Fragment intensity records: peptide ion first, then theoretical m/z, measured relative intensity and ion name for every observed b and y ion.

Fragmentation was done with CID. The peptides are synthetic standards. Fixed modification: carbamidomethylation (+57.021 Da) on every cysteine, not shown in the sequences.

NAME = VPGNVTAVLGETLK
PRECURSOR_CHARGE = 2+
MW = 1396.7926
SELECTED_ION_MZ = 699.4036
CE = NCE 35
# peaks
260.197 (0.01) <y2>
361.245 (0.05) <y3>
368.193 (0.15) <b4>
467.261 (0.10) <b5>
490.287 (0.03) <y4>
547.309 (0.20) <y5>
568.309 (0.02) <b6>
639.346 (0.06) <b7>
649.869 (1.00) <y13²⁺>
660.393 (0.21) <y6>
738.414 (0.05) <b8>
759.461 (0.17) <y7>
830.498 (0.24) <y8>
851.499 (0.06) <b9>
908.520 (0.01) <b10>
931.546 (0.79) <y9>
1030.614 (0.15) <y10>
1037.563 (0.04) <b11>
1138.610 (0.01) <b12>
1144.657 (0.06) <y11>
1201.679 (0.22) <y12>
1251.694 (0.02) <b13>
1298.731 (0.03) <y13>

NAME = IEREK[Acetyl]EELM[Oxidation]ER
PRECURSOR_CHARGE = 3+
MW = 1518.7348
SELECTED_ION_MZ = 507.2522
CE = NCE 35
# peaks
175.119 (0.05) <y1>
226.102 (0.02) <y3²⁺>
243.134 (0.13) <b2>
282.644 (0.13) <y4²⁺>
304.162 (0.17) <y2>
347.165 (0.03) <y5²⁺>
349.695 (0.30) <b5²⁺>
399.235 (0.06) <b3>
411.687 (0.04) <y6²⁺>
414.217 (0.46) <b6²⁺>
451.197 (0.51) <y3>
478.738 (0.61) <b7²⁺>
496.740 (0.09) <y7²⁺>
528.278 (0.08) <b4>
535.280 (0.20) <b8²⁺>
561.261 (0.04) <y8²⁺>
564.281 (0.56) <y4>
608.798 (0.10) <b9²⁺>
639.311 (1.00) <y9²⁺>
673.319 (0.07) <b10²⁺>
693.324 (0.47) <y5>
698.383 (0.16) <b5>
703.833 (0.92) <y10²⁺>
822.366 (0.20) <y6>
827.426 (0.13) <b6>
956.468 (0.11) <b7>

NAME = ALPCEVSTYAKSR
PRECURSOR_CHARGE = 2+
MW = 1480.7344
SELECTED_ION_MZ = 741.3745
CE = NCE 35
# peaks
461.283 (0.01) <y4>
624.346 (0.01) <y5>
649.314 (1.00) <y11²⁺>
670.323 (0.01) <b6>
705.856 (0.01) <y12²⁺>
725.394 (0.02) <y6>
812.426 (0.05) <y7>
911.495 (0.03) <y8>
1040.537 (0.02) <y9>
1297.620 (0.03) <y11>

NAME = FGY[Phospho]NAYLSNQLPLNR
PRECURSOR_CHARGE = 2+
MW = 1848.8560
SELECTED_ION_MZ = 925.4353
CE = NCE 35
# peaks
448.127 (0.04) <b3>
499.299 (1.00) <y4>
562.170 (0.03) <b4>
612.383 (0.20) <y5>
633.207 (0.09) <b5>
740.441 (0.07) <y6>
796.270 (0.13) <b6>
823.390 (0.01) <y13²⁺>
854.484 (0.14) <y7>
909.354 (0.18) <b7>
941.516 (0.43) <y8>
996.386 (0.04) <b8>
1054.600 (0.31) <y9>
1110.429 (0.03) <b9>
1217.664 (0.18) <y10>
1238.488 (0.11) <b10>
1288.701 (0.04) <y11>
1351.572 (0.49) <b11>
1402.744 (0.03) <y12>
1561.709 (0.02) <b13>
1675.752 (0.03) <b14>